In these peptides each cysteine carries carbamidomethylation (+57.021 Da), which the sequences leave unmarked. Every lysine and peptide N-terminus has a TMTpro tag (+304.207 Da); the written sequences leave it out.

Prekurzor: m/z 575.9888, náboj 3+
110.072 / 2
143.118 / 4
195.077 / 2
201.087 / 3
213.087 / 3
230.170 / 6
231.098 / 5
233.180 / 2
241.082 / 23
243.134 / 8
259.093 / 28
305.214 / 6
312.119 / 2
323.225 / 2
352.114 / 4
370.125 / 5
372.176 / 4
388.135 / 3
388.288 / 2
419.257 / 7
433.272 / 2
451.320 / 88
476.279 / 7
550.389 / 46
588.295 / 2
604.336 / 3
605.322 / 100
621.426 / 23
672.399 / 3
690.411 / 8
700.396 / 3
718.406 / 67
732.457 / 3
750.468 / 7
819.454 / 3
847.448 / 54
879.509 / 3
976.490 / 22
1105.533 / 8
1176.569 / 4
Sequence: NGEIEEEAVK
Est. probability: 99%
Mods: only the fixed ones; Calculated monoisotopic mass: 1724.9442 Da; Share of listed intensity explained: 93%; Bonds covered: 9 of 9; Protein match: ATP-dependent 6-phosphofructokinase (PFKP, A0A9F2PLJ8); Neutral mass: 1724.945 Da
Fragment annotation: 201.087 int. EA, 231.098 int. EE-CO, 241.082 int. EE-H2O, 243.134 int. EI, 259.093 int. EE, 305.214 cleaved tag, 370.125 int. EEE-H2O, 372.176 int. EIE, 388.135 int. EEE, 419.257 b1, 451.320 y1, 476.279 b2, 550.389 y2, 588.295 b3-NH3, 605.322 b3, 621.426 y3, 690.411 a4, 700.396 b4-H2O, 718.406 b4, 732.457 y4-H2O, 750.468 y4, 819.454 a5, 847.448 b5, 879.509 y5, 976.490 b6, 1105.533 b7, 1176.569 b8

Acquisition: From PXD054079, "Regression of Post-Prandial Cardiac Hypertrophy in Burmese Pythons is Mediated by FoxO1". organism=Python bivittatus. Experimental condition: material: heart ventricle tissue; mixed: pooled feeding timepoints (TMT multiplex). Enzyme used for proteolysis: trypsin. MS used: Q Exactive HF-X. Note that fragments of known charge are reported as if singly charged.